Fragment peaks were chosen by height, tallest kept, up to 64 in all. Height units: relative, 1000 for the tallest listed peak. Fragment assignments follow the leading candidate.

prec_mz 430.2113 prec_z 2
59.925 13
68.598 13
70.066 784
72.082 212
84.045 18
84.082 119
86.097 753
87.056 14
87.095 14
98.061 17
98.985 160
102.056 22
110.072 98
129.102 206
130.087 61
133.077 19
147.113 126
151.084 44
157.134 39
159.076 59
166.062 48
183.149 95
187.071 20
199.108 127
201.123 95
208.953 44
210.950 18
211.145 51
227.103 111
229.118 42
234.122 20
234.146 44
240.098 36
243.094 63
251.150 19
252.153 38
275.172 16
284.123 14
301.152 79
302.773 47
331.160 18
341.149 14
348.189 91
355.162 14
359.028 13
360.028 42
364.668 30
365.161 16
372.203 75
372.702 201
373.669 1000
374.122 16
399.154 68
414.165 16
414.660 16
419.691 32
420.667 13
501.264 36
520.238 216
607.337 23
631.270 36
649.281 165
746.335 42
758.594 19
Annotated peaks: Imm-P = 70.066, Imm-E-H2O = 84.045, Imm-K-NH3 = 84.082, Imm-L/I = 86.097, Imm-N = 87.056, Imm-E = 102.056, y1-H2O = 129.102, y1-NH3 = 130.087, y1 = 147.113, internal-EG-CO = 159.076, a2 = 183.149, internal-EG = 187.071, internal-PE-CO = 199.108, b2 = 211.145, internal-PE = 227.103, y2 = 234.146, internal-PEG = 284.123, y3-NH3 = 331.160, y3 = 348.189, y7-H2O²⁺ = 364.668, y7-NH3²⁺ = 365.161, y7²⁺ = 373.669, internal-PEGD = 399.154, y5 = 520.238, y6-H2O = 631.270, y6 = 649.281, y7 = 746.335
Match: LPEGDNSK, confident, 99%
Modified residues: none
Precursor mass error: -0.3 ppm
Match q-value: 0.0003
Protein match: Bent, isoform F (bt, D1YSG0)
Protein positions: 7359-7366
Neutral mass: 858.408 Da
Order not fixed by the main ion series: G4-D5

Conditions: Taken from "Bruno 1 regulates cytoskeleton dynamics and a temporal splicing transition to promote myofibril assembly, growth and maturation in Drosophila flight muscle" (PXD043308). This one is from Drosophila melanogaster. Digestion: trypsin. The measurements used Q Exactive HF as the mass spectrometer and HCD for fragmentation.